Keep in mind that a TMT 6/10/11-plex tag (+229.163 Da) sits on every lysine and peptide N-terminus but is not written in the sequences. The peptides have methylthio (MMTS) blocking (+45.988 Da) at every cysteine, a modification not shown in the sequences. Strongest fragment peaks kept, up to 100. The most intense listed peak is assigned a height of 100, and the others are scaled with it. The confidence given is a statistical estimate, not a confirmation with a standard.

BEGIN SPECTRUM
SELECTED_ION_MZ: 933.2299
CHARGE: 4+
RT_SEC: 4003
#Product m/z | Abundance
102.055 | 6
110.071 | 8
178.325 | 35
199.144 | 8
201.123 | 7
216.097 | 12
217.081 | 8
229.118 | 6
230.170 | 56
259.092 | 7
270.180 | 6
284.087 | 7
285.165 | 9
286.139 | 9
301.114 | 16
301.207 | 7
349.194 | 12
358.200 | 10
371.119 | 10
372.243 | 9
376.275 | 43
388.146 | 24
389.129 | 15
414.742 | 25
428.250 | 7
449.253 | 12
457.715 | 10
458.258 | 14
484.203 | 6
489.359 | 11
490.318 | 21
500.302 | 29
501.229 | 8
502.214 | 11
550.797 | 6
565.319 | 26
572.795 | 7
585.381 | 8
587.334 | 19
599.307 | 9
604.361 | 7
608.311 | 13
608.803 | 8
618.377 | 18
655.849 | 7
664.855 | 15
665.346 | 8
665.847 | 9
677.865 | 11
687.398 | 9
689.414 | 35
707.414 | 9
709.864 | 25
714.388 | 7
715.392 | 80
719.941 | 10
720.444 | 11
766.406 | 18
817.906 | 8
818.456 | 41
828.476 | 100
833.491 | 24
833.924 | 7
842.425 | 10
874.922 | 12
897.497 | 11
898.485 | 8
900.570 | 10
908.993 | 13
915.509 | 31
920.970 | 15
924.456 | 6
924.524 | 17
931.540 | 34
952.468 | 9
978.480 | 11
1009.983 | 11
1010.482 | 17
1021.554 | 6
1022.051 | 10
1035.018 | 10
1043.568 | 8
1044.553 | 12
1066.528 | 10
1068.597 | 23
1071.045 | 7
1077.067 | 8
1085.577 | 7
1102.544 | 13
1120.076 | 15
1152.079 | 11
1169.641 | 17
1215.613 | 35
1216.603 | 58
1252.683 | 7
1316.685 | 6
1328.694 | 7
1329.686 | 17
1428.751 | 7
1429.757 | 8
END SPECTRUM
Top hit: AAQSQLSQGDLVVAIDGVN(deam)TDTM(ox)THLEAQNK
Assignment confidence: 55%
Lower-ranked matches: AAQSQLSQGDLVVAIDGVNTDTM(ox)THLEAQNK picked at isotope +1 10%
Assigned peaks (best match): {"102.06": "immonium E", "110.07": "immonium H", "199.14": "int. VV", "201.12": "int. LS", "216.10": "int. QS", "217.08": "int. N(deam)T", "229.12": "int. DL", "230.17": "intact tag", "270.18": "int. VVA", "286.14": "int. GDL", "301.11": "int. QGD", "301.21": "b1", "372.24": "b2", "376.28": "y1", "388.15": "int. SQGD", "490.32": "y2", "500.30": "b3", "587.33": "b4", "618.38": "y3", "687.40": "a5", "689.41": "y4", "715.39": "b5", "818.46": "y5", "828.48": "b6", "874.92": "y13^2", "897.50": "b7-H2O", "898.49": "b7-NH3", "915.51": "b7", "924.46": "y14^2", "931.54": "y6", "978.48": "y16-CH4SO^2", "1010.48": "y16^2", "1043.57": "b8", "1068.60": "y7", "1102.54": "y18^2", "1120.08": "y19-CH4SO^2", "1152.08": "y19^2", "1169.64": "y8", "1215.61": "b10", "1252.68": "y9-CH4SO", "1316.69": "y9", "1328.69": "b11"}

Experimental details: Species: Mus musculus. Experimental condition: strain: C57BL/6J; material: quadriceps muscle; extract: TiO2 phosphopeptide enrichment (acetyl-lysine flow-through); sex: female; mixed groups: young, aged, aged + Corylin, pooled reference. The proteins had been digested by trypsin. Recorded on Orbitrap Fusion Lumos.